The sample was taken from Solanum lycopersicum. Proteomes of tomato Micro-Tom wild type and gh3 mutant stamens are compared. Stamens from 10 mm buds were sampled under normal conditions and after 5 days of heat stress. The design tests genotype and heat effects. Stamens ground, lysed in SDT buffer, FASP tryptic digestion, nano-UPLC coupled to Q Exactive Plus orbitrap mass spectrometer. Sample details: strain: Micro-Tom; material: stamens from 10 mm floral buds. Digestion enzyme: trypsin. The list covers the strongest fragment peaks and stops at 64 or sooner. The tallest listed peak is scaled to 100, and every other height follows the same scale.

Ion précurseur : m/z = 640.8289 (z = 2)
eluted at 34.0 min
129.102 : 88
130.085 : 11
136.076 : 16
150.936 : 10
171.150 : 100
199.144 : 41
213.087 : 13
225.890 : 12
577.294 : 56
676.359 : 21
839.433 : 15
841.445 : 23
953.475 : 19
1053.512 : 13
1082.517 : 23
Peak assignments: y1-H2O at 129.102; y1-NH3 at 130.085; imm Y at 136.076; a2 at 171.150; b2 at 199.144; y6 at 577.294; y7 at 676.359; y8 at 839.433; y9 at 953.475; y10 at 1082.517
Peptide: VVENYVSSNAAK [very likely]
PTMs: none
Precursor mass error: +1.9 ppm
Matched intensity: 85%
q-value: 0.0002
Organism: Solanum lycopersicum
Neutral mass: 1279.643 Da
Order taken from the database: S7-K12